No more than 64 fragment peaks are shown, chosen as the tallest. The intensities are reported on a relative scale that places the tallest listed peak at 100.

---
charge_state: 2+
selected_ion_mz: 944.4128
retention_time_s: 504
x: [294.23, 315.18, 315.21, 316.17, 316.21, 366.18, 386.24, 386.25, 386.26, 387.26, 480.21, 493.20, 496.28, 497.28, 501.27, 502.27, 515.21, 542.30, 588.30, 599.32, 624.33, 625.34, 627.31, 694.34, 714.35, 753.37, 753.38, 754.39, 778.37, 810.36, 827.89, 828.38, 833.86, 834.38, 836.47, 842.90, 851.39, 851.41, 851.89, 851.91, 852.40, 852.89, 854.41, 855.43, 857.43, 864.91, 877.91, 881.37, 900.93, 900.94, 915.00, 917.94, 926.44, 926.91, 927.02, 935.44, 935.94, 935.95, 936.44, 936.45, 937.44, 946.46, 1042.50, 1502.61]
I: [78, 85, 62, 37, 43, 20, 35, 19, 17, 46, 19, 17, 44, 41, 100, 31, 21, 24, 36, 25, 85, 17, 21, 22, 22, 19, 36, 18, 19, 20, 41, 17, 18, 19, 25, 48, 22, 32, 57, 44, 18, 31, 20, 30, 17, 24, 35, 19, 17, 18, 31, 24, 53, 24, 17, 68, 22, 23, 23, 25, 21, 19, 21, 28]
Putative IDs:
- SVQADSGSNSTTEQSDFK: 0.99
PTMs: none | Formula: C75H118N22O35 | Theoretical neutral mass: 1886.8130 Da | Precursor mass error: -1.0 ppm | From protein: Protein SSD1 (SSD1, P24276) | Organism: Saccharomyces cerevisiae
Identified fragments:
501.27  b5+
315.18  b3+
624.33  y5+
294.23  y2+
935.44  prec-H2O++
496.28  y4+
588.30  b6+
753.38  y6+
386.24  b4+
851.41  y16++
502.27  b5+ 13C
1502.61  y14+
836.47  y7-H2O+
694.34  y13++
714.35  b8-H2O+
1042.50  y9+
627.31  b7-H2O+
854.41  y7+
778.37  y15-H2O++
900.94  y17++
754.39  y6+ 13C
625.34  y5+ 13C
828.38  b9-H2O+

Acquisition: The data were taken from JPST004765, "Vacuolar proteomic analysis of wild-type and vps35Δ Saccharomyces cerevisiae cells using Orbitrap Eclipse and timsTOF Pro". organism=Saccharomyces cerevisiae. Recorded for this sample: strain: BY4741; material: isolated vacuoles; genotype: vps35 deletion; time: stationary phase. Protease: trypsin. The fragment scans are low resolution (about ±0.5 m/z).